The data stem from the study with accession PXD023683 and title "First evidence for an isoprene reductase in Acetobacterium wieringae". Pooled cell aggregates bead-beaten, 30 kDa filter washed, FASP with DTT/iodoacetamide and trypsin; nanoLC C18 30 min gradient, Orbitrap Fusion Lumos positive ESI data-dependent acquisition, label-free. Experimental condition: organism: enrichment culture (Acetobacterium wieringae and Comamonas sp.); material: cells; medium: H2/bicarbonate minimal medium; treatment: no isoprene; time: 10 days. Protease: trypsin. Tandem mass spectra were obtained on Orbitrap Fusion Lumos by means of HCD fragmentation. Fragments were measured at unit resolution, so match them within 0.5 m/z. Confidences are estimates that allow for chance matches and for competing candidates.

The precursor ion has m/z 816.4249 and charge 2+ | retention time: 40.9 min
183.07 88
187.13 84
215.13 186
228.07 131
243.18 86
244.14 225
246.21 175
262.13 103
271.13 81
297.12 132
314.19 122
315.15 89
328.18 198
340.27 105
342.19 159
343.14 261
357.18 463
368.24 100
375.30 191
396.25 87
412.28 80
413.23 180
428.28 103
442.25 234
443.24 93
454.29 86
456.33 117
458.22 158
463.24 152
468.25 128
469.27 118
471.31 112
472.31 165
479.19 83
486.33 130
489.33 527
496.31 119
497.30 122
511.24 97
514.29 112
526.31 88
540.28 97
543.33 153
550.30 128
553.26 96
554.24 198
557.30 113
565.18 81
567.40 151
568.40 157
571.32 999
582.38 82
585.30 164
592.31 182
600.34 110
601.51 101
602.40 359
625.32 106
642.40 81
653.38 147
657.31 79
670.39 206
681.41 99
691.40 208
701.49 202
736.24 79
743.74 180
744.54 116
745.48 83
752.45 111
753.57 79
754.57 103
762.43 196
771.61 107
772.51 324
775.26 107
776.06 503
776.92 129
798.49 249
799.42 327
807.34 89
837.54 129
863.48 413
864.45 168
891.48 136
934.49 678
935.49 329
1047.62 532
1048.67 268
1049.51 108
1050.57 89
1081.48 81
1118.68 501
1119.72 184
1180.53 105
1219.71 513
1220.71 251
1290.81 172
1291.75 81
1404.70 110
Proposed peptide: AGVNATALATAVENAMK - 99%
Calculated monoisotopic mass: 1630.8349 Da | Intensity explained: 38% | Bond coverage: 11 of 16 | Measured neutral mass: 1630.835 Da | Order not fixed by the main ion series: A1-V3, N14-K17
What each peak is: 228.07 = b3 | 314.19 = a4 | 342.19 = b4 | 396.25 = b5-NH3 | 413.23 = b5 | 463.24 = y4 | 486.33 = a6 | 496.31 = b6-H2O | 497.30 = b6-NH3 | 514.29 = b6 | 557.30 = a7 | 567.40 = b7-H2O | 568.40 = b7-NH3 | 585.30 = b7 | 592.31 = y5 | 681.41 = b8-NH3 | 691.40 = y6 | 752.45 = b9-NH3 or y15(2+) | 762.43 = y7 | 863.48 = y8 | 864.45 = y8 M+1 | 934.49 = y9 | 935.49 = y9 M+1 | 1047.62 = y10 | 1048.67 = y10 M+1 | 1118.68 = y11 | 1119.72 = y11 M+1 | 1219.71 = y12 | 1220.71 = y12 M+1 | 1290.81 = y13 | 1291.75 = y13 M+1 | 1404.70 = y14